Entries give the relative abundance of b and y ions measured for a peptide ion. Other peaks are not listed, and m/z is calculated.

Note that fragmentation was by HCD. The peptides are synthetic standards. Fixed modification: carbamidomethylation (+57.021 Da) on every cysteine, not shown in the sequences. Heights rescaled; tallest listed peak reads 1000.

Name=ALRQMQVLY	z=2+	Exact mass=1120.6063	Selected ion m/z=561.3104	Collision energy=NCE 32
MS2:
182.08 <450> y1+
185.13 <30> b2+
295.17 <360> y2+
300.67 <30> b5++
341.23 <70> b3+
364.70 <410> b6++
414.23 <130> b7++
469.29 <50> b4+
600.33 <140> b5+
728.39 <720> b6+
827.46 <1000> b7+
937.49 <20> y7+
940.54 <250> b8+

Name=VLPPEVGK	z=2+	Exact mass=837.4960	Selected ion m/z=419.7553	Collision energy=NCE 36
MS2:
147.11 <90> y1+
204.13 <230> y2+
213.16 <150> b2+
265.15 <190> y5++
303.20 <480> y3+
313.68 <370> y6++
432.25 <140> y4+
529.30 <1000> y5+
626.35 <940> y6+

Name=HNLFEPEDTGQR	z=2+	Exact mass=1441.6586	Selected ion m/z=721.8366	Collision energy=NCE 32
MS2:
175.12 <90> y1+
252.11 <930> b2+
360.20 <30> y3+
365.19 <280> b3+
401.69 <30> y7++
461.25 <560> y4+
512.26 <120> b4+
576.27 <100> y5+
596.29 <20> y10++
641.30 <220> b5+
705.32 <20> y6+
802.37 <1000> y7+
867.40 <10> b7+
931.41 <340> y8+
982.43 <50> b8+
1078.48 <550> y9+
1191.56 <550> y10+
1305.61 <410> y11+

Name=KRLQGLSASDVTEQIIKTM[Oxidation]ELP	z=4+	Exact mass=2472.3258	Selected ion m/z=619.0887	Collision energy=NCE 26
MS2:
116.07 <1000> y1+
229.15 <39> y2+
392.25 <20> b7++
419.57 <20> b12+++
462.58 <20> b13+++
471.28 <20> b9++
505.27 <39> b14+++
528.79 <216> b10++
542.97 <39> b15+++
578.33 <333> b11++
628.85 <314> b12++
657.04 <39> b18+++
693.37 <294> b13++
706.05 <98> b19+++
734.38 <78> y6+
749.07 <824> b20+++
757.40 <549> b14++
786.76 <196> b21+++
813.94 <412> b15++
847.46 <78> y7+
870.49 <314> b16++
934.53 <39> b17++
1058.58 <59> b19++
1123.10 <235> b20++
1155.65 <20> b11+

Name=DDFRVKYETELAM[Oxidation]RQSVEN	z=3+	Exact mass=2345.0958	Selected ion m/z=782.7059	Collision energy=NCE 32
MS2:
133.06 <1000> y1+
231.06 <88> b2+
262.10 <242> y2+
462.73 <99> b7++
527.25 <231> b8++
534.23 <198> b4+
576.26 <55> y5+
577.78 <88> b9++
633.30 <341> b5+
642.30 <264> b10++
647.31 <77> y11++
698.84 <132> b11++
732.36 <187> y6+
734.36 <66> b12++
761.39 <341> b6+
879.40 <132> y7+
924.46 <77> b7+
949.96 <121> b15++
950.44 <428> y8+
993.47 <242> b16++
1043.01 <297> b17++
1053.50 <165> b8+
1063.52 <154> y9+
1107.53 <275> b18++

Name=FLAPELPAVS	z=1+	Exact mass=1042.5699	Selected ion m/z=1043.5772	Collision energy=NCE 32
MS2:
205.12 <150> y2+
261.16 <360> b2+
276.16 <30> y3+
332.20 <230> b3+
373.21 <1000> y4+
429.25 <100> b4+
486.29 <210> y5+
558.29 <320> b5+
671.38 <220> b6+
712.39 <170> y7+
768.43 <20> b7+
783.42 <40> y8+
839.47 <30> b8+
938.53 <50> b9+

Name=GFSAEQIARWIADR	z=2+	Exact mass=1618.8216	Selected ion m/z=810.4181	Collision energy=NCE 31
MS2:
175.12 <1000> y1+
205.10 <70> b2+
290.15 <60> y2+
292.13 <80> b3+
361.18 <100> y3+
474.27 <70> y4+
480.75 <20> b9++
492.21 <20> b5+
564.82 <400> y9++
620.27 <20> b6+
629.34 <20> y10++
660.35 <130> y5+
664.86 <60> y11++
708.37 <50> y12++
733.35 <50> b7+
781.91 <20> y13++
960.49 <110> b9+
1146.57 <50> b10+
1259.65 <80> b11+
1330.69 <50> b12+
1445.72 <810> b13+

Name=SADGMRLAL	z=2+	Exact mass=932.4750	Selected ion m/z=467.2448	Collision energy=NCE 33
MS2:
132.10 <590> y1+
159.08 <410> b2+
203.14 <110> y2+
274.10 <70> b3+
472.32 <50> y4+
603.36 <90> y5+
618.27 <90> b6+
660.39 <710> y6+
731.35 <30> b7+
775.41 <1000> y7+
802.39 <80> b8+
846.45 <80> y8+

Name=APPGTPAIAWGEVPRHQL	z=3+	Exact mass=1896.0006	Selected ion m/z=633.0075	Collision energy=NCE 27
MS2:
132.10 <107> y1+
169.10 <643> b2+
325.69 <71> y5++
397.22 <36> y3+
424.22 <179> b5+
521.27 <71> b6+
561.30 <71> y9++
596.81 <36> y10++
650.37 <536> y5+
653.36 <71> y11++
705.39 <107> b8+
737.40 <357> y13++
749.44 <143> y6+
776.43 <71> b9+
787.93 <36> y14++
816.44 <71> y15++
864.96 <1000> y16++
878.48 <107> y7+
935.51 <393> y8+
1121.59 <250> y9+
1192.62 <250> y10+

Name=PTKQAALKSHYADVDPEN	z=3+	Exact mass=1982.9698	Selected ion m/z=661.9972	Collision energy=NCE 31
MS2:
133.06 <400> y1+
199.11 <110> b2+
262.10 <20> y2+
327.20 <70> b3+
359.16 <230> y3+
455.26 <60> b4+
474.18 <20> y4+
526.30 <40> b5+
531.81 <20> b10++
597.34 <40> b6+
613.34 <60> b11++
648.86 <70> b12++
706.37 <160> b13++
710.42 <50> b7+
755.90 <140> b14++
813.42 <1000> b15++
861.94 <30> b16++
926.47 <140> b17++
1062.61 <20> b10+

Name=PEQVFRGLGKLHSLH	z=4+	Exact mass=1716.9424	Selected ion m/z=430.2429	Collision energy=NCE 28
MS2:
156.08 <1000> y1+
227.10 <290> b2+
247.13 <323> y4++
269.16 <97> y2+
303.67 <194> y5++
355.16 <129> b3+
356.19 <290> y3+
379.20 <65> b6++
396.23 <65> y7++
409.24 <65> b11+++
422.25 <97> y11+++
454.93 <97> b12+++
455.27 <226> y12+++
481.28 <65> y9++
493.25 <323> y4+
497.96 <452> y13+++
521.63 <97> b14+++
540.97 <516> y14+++
556.81 <97> b10++
606.34 <97> y5+
613.36 <32> b11++
632.87 <129> y11++
682.40 <194> y12++